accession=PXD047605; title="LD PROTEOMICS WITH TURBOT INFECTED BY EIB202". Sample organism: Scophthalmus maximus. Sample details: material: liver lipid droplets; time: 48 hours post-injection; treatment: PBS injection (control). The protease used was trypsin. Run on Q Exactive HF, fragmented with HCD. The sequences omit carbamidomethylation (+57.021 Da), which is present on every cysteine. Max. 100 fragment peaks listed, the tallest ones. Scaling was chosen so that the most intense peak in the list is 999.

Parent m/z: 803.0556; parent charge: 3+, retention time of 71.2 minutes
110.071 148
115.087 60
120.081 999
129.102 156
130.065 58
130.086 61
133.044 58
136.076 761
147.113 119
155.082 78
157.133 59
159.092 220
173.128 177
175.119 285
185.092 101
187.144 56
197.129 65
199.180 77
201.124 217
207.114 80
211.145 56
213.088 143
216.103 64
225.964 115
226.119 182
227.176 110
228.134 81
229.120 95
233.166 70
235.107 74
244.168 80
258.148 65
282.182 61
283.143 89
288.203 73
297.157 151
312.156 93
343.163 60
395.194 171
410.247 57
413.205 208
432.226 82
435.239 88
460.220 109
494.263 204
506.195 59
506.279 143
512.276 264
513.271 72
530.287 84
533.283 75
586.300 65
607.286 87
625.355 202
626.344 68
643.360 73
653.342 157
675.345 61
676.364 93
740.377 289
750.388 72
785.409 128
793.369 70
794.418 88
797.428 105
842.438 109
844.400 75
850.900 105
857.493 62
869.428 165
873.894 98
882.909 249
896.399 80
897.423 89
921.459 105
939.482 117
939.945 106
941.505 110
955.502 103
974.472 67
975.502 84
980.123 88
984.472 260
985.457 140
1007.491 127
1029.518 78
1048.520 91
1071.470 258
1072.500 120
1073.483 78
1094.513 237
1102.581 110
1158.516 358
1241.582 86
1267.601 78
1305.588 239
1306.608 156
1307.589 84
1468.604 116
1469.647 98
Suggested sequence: ETVTVLPGAAYFSSDESFAM(ox)IR - very high, 99%
Modifications: oxidation on M20; Molecular formula: C107H163N25O36S; Monoisotopic mass: 2406.1413 Da; Precursor mass error: +1.5 ppm; Bond coverage: 13 of 21; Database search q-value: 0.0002; Measured neutral mass: 2406.145 Da; Residues whose order the peaks leave open: E1-V5, P7-G8, A9-Y11, S14-D15
Annotation: 120.08 is immonium F, 136.08 is immonium Y, 155.08 is int. PG, 173.13 is int. TV-CO, 175.12 is y1, 201.12 is int. TV, 207.11 is int. AY-CO, 211.15 is int. LP, 213.09 is b2-H2O, 226.12 is int. PGA, 235.11 is int. AY, 288.20 is y2, 297.16 is int. PGAA, 312.16 is b3-H2O, 413.21 is b4-H2O, 435.24 is y3, 460.22 is int. PGAAY, 506.28 is y4, 512.28 is b5-H2O, 530.29 is b5, 607.29 is int. PGAAYF, 625.36 is b6-H2O, 643.36 is b6, 653.34 is y5, 740.38 is y6, 797.43 is b8, 850.90 is y16-CH4SO^2, 869.43 is y7, 873.89 is y16-H2O^2, 882.91 is y16^2, 1071.47 is y9, 1094.51 is y10-CH4SO, 1102.58 is b11, 1158.52 is y10, 1241.58 is y11-CH4SO, 1305.59 is y11